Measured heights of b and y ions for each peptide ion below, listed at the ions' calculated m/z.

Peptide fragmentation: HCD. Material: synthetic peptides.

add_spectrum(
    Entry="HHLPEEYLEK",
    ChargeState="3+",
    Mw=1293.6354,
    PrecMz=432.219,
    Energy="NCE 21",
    peaks=[(147.113, 15, "y1"), (194.608, 4, "b3++"), (243.135, 16, "b4++"), (275.125, 47, "b2"), (276.155, 12, "y2"), (276.655, 10, "y4++"), (307.656, 53, "b5++"), (341.176, 1, "y5++"), (372.177, 41, "b6++"), (388.209, 73, "b3"), (389.239, 16, "y3"), (453.709, 15, "b7++"), (454.224, 100, "y7++"), (510.251, 4, "b8++"), (510.766, 8, "y8++"), (552.303, 38, "y4"), (574.772, 4, "b9++"), (614.305, 13, "b5"), (681.345, 37, "y5"), (743.347, 12, "b6"), (810.388, 15, "y6"), (906.410, 6, "b7"), (907.441, 10, "y7")]
)

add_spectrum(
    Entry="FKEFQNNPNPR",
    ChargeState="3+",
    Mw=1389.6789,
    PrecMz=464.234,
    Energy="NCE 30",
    peaks=[(175.119, 4, "y1"), (242.137, 28, "y4++"), (272.172, 23, "y2"), (276.171, 8, "b2"), (386.215, 12, "y3"), (405.213, 6, "b3"), (483.267, 100, "y4"), (552.282, 9, "b4"), (597.310, 8, "y5"), (622.313, 6, "y10++"), (680.340, 5, "b5"), (711.353, 6, "y6"), (794.383, 9, "b6"), (908.426, 3, "b7")]
)

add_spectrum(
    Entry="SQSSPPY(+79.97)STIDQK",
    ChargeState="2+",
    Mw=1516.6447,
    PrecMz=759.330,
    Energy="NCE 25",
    peaks=[(147.113, 1, "y1"), (216.098, 27, "b2"), (275.171, 6, "y2"), (303.130, 7, "b3"), (390.162, 7, "b4"), (564.752, 100, "y9++"), (608.268, 7, "y10++"), (651.784, 2, "y11++"), (691.362, 1, "y6"), (1031.444, 10, "y8"), (1128.497, 63, "y9"), (1215.529, 10, "y10"), (1302.561, 16, "y11")]
)

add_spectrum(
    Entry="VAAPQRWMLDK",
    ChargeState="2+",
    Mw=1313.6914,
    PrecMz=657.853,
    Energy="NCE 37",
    peaks=[(147.113, 44, "y1"), (171.113, 100, "b2"), (242.150, 11, "b3"), (262.140, 42, "y2"), (375.224, 9, "y3"), (537.282, 46, "y8++"), (572.800, 20, "y9++"), (608.319, 9, "y10++"), (623.362, 9, "b6"), (809.442, 6, "b7"), (848.445, 5, "y6"), (940.482, 14, "b8"), (976.503, 8, "y7"), (1053.566, 7, "b9"), (1073.556, 58, "y8"), (1144.593, 19, "y9"), (1168.593, 14, "b10"), (1215.630, 11, "y10")]
)

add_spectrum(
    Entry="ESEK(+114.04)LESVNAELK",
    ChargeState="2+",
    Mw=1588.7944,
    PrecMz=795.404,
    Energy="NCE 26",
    peaks=[(147.113, 12, "y1"), (217.082, 2, "b2"), (260.197, 20, "y2"), (346.124, 2, "b3"), (389.239, 11, "y3"), (459.214, 3, "b7++"), (460.277, 10, "y4"), (574.320, 32, "y5"), (588.262, 15, "b4"), (622.846, 31, "y10++"), (673.388, 18, "y6"), (687.367, 21, "y11++"), (701.346, 20, "b5"), (730.883, 12, "y12++"), (760.420, 68, "y7"), (830.389, 12, "b6"), (889.463, 100, "y8"), (917.421, 3, "b7"), (1002.547, 84, "y9"), (1016.490, 9, "b8"), (1130.532, 2, "b9"), (1201.570, 3, "b10"), (1244.684, 11, "y10"), (1330.612, 5, "b11"), (1373.727, 2, "y11"), (1443.696, 3, "b12")]
)

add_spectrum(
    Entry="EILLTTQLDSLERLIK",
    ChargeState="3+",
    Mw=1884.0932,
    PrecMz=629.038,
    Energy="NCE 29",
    peaks=[(147.113, 5, "y1"), (243.134, 14, "b2"), (260.197, 2, "y2"), (356.218, 5, "b3"), (429.774, 2, "y7++"), (529.382, 2, "y4"), (543.830, 2, "y9++"), (607.859, 8, "y10++"), (658.383, 29, "y11++"), (708.906, 100, "y12++"), (765.448, 57, "y13++"), (821.991, 62, "y14++"), (858.541, 5, "y7"), (973.568, 5, "y8"), (1086.652, 5, "y9"), (1214.710, 1, "y10"), (1315.758, 2, "y11")]
)

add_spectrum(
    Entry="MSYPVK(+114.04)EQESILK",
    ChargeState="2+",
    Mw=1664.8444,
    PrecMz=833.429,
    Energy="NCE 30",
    peaks=[(147.113, 11, "y1"), (219.080, 9, "b2"), (260.197, 12, "y2"), (373.281, 2, "y3"), (382.143, 2, "b3"), (460.313, 5, "y4"), (479.196, 3, "b4"), (544.801, 5, "y8++"), (589.356, 4, "y5"), (594.335, 4, "y9++"), (642.862, 100, "y10++"), (717.414, 7, "y6"), (724.393, 30, "y11++"), (846.457, 17, "y7"), (1088.595, 27, "y8"), (1187.663, 9, "y9"), (1284.716, 34, "y10"), (1447.779, 2, "y11")]
)

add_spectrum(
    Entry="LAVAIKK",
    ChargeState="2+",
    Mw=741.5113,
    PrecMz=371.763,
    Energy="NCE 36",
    peaks=[(147.113, 33, "y1"), (185.128, 64, "b2"), (275.208, 100, "y2"), (279.702, 4, "y5++"), (284.197, 14, "b3"), (355.234, 11, "b4"), (388.292, 24, "y3"), (459.329, 54, "y4"), (558.397, 33, "y5"), (629.434, 34, "y6")]
)

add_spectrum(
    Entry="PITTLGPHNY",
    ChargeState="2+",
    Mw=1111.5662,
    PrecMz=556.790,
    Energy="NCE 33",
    peaks=[(182.081, 42, "y1"), (211.144, 54, "b2"), (296.124, 7, "y2"), (312.192, 13, "b3"), (409.232, 5, "b8++"), (413.239, 6, "b4"), (433.183, 19, "y3"), (466.253, 6, "b9++"), (530.236, 23, "y4"), (587.257, 44, "y5"), (700.341, 23, "y6"), (801.389, 26, "y7"), (902.437, 100, "y8"), (1015.521, 19, "y9")]
)

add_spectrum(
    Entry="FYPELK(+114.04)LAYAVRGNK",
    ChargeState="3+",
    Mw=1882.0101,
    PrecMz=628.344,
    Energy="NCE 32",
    peaks=[(147.113, 5, "y1"), (261.156, 2, "y2"), (311.139, 9, "b2"), (318.177, 2, "y3"), (404.227, 5, "y7++"), (439.746, 2, "y8++"), (474.278, 7, "y4"), (496.288, 2, "y9++"), (573.347, 9, "y5"), (617.357, 9, "y10++"), (644.384, 21, "y6"), (673.899, 20, "y11++"), (738.420, 11, "y12++"), (786.946, 100, "y13++"), (807.447, 23, "y7"), (868.478, 3, "y14++"), (878.484, 32, "y8"), (991.568, 28, "y9"), (1233.706, 8, "y10"), (1346.790, 3, "y11")]
)

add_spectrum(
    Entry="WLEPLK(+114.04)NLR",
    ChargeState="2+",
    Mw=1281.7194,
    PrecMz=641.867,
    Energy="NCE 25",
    peaks=[(175.119, 3, "y1"), (288.203, 2, "y2"), (300.171, 41, "b2"), (379.238, 1, "y5++"), (402.246, 5, "y3"), (427.764, 24, "y6++"), (429.213, 31, "b3"), (492.285, 12, "y7++"), (548.827, 4, "y8++"), (644.384, 4, "y4"), (757.468, 2, "y5"), (854.521, 100, "y6"), (881.488, 2, "b6"), (983.563, 61, "y7"), (1096.647, 8, "y8"), (1108.615, 2, "b8")]
)

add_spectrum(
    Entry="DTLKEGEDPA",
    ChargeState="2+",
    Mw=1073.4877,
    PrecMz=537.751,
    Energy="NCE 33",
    peaks=[(187.108, 100, "y2"), (217.082, 9, "b2"), (302.135, 9, "y3"), (330.166, 1, "b3"), (458.261, 2, "b4"), (587.304, 5, "b5"), (644.325, 1, "b6"), (745.336, 4, "y7"), (773.368, 4, "b7"), (858.420, 4, "y8"), (888.395, 17, "b8")]
)

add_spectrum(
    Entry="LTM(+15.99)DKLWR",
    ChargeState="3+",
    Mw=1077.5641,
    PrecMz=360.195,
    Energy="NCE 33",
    peaks=[(175.119, 38, "y1"), (215.139, 3, "b2"), (301.692, 11, "y4++"), (359.206, 11, "y5++"), (361.198, 65, "y2"), (432.723, 26, "y6++"), (474.282, 80, "y3"), (483.247, 18, "y7++"), (602.377, 63, "y4"), (717.404, 100, "y5")]
)